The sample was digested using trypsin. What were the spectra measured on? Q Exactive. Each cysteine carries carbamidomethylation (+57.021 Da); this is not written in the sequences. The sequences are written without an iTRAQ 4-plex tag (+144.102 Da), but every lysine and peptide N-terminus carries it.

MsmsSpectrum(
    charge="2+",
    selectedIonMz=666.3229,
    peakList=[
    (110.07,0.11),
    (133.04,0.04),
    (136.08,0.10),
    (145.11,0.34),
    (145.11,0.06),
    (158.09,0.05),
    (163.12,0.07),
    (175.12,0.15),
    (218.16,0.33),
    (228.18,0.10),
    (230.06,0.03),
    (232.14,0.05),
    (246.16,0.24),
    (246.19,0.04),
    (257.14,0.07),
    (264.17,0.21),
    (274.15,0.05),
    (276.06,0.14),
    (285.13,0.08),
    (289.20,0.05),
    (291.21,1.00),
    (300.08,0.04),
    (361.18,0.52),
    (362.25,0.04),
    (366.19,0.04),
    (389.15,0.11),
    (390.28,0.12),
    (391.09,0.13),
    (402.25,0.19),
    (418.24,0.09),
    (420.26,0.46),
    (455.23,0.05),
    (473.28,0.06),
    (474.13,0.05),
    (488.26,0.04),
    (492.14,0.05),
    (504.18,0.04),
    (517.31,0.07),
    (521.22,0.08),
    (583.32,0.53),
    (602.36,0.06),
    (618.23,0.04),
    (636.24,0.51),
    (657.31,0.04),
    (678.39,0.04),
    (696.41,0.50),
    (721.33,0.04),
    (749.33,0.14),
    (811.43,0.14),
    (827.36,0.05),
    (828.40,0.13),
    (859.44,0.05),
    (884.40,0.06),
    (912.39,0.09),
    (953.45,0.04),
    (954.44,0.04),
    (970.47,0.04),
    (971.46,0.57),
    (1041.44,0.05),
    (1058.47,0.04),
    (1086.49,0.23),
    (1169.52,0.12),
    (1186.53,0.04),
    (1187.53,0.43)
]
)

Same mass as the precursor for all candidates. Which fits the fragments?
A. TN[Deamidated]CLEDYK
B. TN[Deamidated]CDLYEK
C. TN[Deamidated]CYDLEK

B, which is TN[Deamidated]CDLYEK.

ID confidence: 99%
Identified fragments: 133.04 -> imm. C(cam) | 136.08 -> imm. Y | 145.11 -> tag ion | 218.16 -> a1 | 246.16 -> b1 | 276.06 -> N[Deamidated]C internal | 291.21 -> y1 | 361.18 -> b2 | 389.15 -> CDL internal | 391.09 -> N[Deamidated]CD internal | 402.25 -> y2-H2O | 420.26 -> y2 | 504.18 -> N[Deamidated]CDL internal | 521.22 -> b3 | 583.32 -> y3 | 618.23 -> b4-H2O | 636.24 -> b4 | 657.31 -> parent-H2O^2+ | 678.39 -> y4-H2O | 696.41 -> y4 | 721.33 -> a5 | 749.33 -> b5 | 811.43 -> y5 | 884.40 -> a6 | 912.39 -> b6 | 953.45 -> y6-H2O | 954.44 -> y6-NH3 | 971.46 -> y6 | 1041.44 -> b7 | 1086.49 -> y7